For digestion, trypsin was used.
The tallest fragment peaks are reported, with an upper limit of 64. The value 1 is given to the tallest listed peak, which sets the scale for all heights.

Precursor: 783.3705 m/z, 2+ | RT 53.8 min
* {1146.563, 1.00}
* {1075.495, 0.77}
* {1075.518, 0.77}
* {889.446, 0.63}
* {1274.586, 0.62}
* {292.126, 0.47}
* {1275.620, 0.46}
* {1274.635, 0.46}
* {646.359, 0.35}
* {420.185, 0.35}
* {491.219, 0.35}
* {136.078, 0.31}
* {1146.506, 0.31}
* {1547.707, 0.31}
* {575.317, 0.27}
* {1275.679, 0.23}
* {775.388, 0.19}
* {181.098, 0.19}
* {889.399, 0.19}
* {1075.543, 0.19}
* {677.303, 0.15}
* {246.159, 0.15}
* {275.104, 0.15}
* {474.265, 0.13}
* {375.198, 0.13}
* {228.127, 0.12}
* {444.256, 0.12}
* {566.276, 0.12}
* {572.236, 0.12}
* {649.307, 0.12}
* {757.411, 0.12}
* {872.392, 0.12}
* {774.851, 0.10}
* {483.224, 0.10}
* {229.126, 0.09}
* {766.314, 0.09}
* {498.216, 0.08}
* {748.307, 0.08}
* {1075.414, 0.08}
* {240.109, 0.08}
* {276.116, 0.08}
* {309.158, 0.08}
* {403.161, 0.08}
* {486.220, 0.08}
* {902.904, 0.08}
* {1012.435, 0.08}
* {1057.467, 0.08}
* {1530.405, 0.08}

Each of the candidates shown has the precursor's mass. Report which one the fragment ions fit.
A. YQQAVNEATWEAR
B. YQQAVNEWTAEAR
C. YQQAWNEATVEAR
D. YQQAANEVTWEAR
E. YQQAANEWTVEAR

C - YQQAWNEATVEAR. Tally of matched b and y ions: 8 for A, 8 for B, 14 for C, 8 for D and 10 for E.

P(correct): 0.99
Identified fragments:
immonium Y	136.078
y2-NH3	229.126
y2	246.159
b2-NH3	275.104
b2	292.126
y3	375.198
b3-NH3	403.161
b3	420.185
y4	474.265
b4	491.219
y5	575.317
y6	646.359
a5	649.307
b5	677.303
precursor-NH3²⁺	774.851
y7	775.388
y8	889.446
y9	1075.518
y10	1146.563
y11	1274.635